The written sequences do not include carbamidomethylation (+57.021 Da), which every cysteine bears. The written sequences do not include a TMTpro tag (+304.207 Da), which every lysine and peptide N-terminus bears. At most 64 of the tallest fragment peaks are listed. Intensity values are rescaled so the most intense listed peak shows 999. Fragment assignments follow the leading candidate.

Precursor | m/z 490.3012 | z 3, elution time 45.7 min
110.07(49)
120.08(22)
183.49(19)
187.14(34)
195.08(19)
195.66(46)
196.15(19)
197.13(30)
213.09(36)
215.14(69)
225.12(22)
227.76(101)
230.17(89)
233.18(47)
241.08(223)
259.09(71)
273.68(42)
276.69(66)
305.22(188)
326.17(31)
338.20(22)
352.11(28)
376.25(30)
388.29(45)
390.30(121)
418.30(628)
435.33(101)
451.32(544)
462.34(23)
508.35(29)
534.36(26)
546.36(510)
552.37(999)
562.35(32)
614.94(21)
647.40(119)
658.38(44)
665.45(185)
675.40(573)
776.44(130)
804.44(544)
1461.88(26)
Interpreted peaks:
451.32  y1 +K
552.37  y2 +T
276.69  y2^2
665.45  y3 +I
418.30  b1 +L
546.36  b2 +Q
675.40  b3 +E
804.44  b4 +E
534.36  y2-18
658.38  b3-17
390.30  a1
647.40  a3
776.44  a4
187.14  int(IT-28)
197.13  int(IT-18)
215.14  int(IT)
241.08  int(EE-18)
259.09  int(EE)
305.22  whole tag
Sequence: LQEEITK
Confidence: favoured, 75%
Also possible: IQEEITK (outside chance, 25%)
Measured neutral mass: 1467.882 Da

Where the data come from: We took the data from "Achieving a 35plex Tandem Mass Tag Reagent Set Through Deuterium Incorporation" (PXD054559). The sample analysed here came from Homo sapiens. Recorded for this sample: material: cells. Proteins were digested with trypsin. Fragmentation type: HCD.